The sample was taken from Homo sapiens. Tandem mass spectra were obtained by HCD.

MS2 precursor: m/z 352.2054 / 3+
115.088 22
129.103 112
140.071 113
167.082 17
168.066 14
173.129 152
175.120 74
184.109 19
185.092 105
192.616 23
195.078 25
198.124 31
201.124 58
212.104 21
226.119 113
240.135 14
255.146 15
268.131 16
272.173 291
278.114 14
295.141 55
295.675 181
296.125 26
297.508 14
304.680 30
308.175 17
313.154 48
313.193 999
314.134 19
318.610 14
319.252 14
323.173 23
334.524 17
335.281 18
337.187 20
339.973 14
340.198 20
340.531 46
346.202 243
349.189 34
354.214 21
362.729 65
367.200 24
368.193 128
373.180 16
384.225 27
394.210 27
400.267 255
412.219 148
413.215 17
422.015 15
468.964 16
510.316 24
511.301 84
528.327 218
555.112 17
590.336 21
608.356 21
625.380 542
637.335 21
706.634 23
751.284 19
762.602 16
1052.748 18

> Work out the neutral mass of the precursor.
In daltons, 1053.594, from (m/z − 1.00728) × 3.

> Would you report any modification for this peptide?
Modifications to report: none.

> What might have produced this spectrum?
QTTVPQKPR
Confidence in the match: secure, 99%

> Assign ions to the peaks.
175.120 is y1+ | 272.173 is y2+ | 400.267 is y3+ | 528.327 is y4+ | 625.380 is y5+ | 313.193 is y5++ | 362.729 is y6++ | 255.146 is y2-NH3+ | 510.316 is y4-H2O+ | 511.301 is y4-NH3+ | 608.356 is y5-NH3+ | 304.680 is y5-NH3++ | 354.214 is y6-NH3++ | 212.104 is b2-H2O+ | 313.154 is b3-H2O+ | 314.134 is b3-NH3+ | 412.219 is b4-H2O+ | 637.335 is b6-H2O+ | 346.202 is prec-H2O+++ | 173.129 is int(TV-CO) | 198.124 is int(PQ-CO) | 201.124 is int(TV) | 226.119 is int(PQ)

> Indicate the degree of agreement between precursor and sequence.
We calculate m/z 352.2050, so the error is +1.2 ppm.